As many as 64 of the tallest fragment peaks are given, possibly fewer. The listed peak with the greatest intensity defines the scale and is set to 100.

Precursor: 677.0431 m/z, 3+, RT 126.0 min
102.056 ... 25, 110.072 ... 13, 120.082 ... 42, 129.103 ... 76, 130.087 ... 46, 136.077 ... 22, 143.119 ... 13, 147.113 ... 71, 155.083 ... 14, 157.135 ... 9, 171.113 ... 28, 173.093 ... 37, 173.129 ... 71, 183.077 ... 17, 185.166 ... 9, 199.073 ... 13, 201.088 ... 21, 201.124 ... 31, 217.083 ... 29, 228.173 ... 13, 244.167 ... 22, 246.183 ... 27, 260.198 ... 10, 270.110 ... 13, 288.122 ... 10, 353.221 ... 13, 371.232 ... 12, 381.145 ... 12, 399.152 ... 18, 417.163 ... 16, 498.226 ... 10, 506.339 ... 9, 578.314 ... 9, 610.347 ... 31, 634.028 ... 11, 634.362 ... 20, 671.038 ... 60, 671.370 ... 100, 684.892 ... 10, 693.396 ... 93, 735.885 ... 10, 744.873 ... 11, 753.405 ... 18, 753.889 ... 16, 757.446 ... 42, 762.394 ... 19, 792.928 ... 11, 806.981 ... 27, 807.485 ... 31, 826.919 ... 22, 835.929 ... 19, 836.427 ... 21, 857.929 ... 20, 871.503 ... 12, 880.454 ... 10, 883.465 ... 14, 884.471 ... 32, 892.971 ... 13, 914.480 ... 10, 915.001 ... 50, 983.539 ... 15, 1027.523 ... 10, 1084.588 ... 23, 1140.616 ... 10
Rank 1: EASEVKPPRDITAEFLVK [confident]
Bonds covered: 10 of 17
Species: Homo sapiens
Observed mass: 2028.107 Da
Peak identities:
ion	m/z
parent-NH3 3+	671.370
y(12) 2+	693.396
y(1)-H2O	129.103
y(1)	147.113
parent-H2O 3+	671.038
y(1)-NH3	130.087
F immonium	120.082
y(13) 2+	757.446
a(2)	173.093
y(16) 3+	610.347
y(14) 2+ isotope	807.485
int(SE)	217.083
y(14) 2+	806.981
y(2)	246.183
a(1)	102.056
b(15)-H2O 2+	826.919
b(15) 2+ isotope	836.427
b(2)	201.088
y(17) 3+ isotope	634.362
b(14) 2+	762.394
b(15) 2+	835.929
b(4)-H2O	399.152
b(2)-H2O	183.077
b(4)	417.163
b(16)-H2O 2+	883.465
int(SE-H2O)	199.073
y(2)-H2O	228.173
b(3)-H2O	270.110
y(15) 2+	871.503
y(17) 3+	634.028
b(5)-H2O	498.226
b(3)	288.122
y(4)	506.339

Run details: The sample under study is from Homo sapiens. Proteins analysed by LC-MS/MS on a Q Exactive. Experimental condition: method: Q Exactive, LC-MS/MS. Digestion protease: trypsin. Note that fragmentation was by HCD.